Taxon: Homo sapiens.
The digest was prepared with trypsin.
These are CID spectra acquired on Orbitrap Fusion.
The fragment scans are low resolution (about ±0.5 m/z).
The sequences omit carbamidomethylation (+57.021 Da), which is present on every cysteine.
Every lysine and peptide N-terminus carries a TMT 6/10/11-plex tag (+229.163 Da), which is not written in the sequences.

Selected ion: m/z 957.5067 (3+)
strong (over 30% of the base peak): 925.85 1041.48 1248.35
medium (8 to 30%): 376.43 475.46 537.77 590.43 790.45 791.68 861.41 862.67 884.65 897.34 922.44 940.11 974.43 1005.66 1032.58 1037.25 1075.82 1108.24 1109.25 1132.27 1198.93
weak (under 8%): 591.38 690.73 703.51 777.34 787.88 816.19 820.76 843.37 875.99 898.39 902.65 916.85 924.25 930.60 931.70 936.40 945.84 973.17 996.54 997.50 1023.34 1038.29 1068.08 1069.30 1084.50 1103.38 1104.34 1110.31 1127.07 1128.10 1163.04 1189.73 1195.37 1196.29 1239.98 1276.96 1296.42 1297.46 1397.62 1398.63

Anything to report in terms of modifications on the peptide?
Yes. Modification list: oxidation on M3.

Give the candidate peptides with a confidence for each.
AQM[Oxidation]SNFLASTTNQQEIASLDVK
Confidence: 0.99

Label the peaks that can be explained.
376.43 (y1); 475.46 (y2); 590.43 (y3); 591.38 (y3 M+1); 703.51 (y4); 777.34 (b5); 787.88 (y12 2+); 790.45 (y5); 861.41 (y6); 884.65 (b14 2+); 940.11 (b15-H2O 2+); 974.43 (y7 or y16 2+); 1005.66 (b16 2+); 1041.48 (b17 2+); 1075.82 (b18-H2O 2+); 1084.50 (b18 2+); 1132.27 (b19-H2O 2+); 1198.93 (b20 2+); 1248.35 (b21 2+); 1397.62 (b11); 1398.63 (b11 M+1)

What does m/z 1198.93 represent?
The ion at m/z 1198.93 is b20 2+, corresponding to the first 20 residues (AQMSNFLASTTNQQEIASLD), charge 2+.

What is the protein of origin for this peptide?
SWI/SNF-related matrix-associated actin-dependent regulator of chromatin subfamily D member 2 (SMARCD2, Q92925), residues 418 to 439.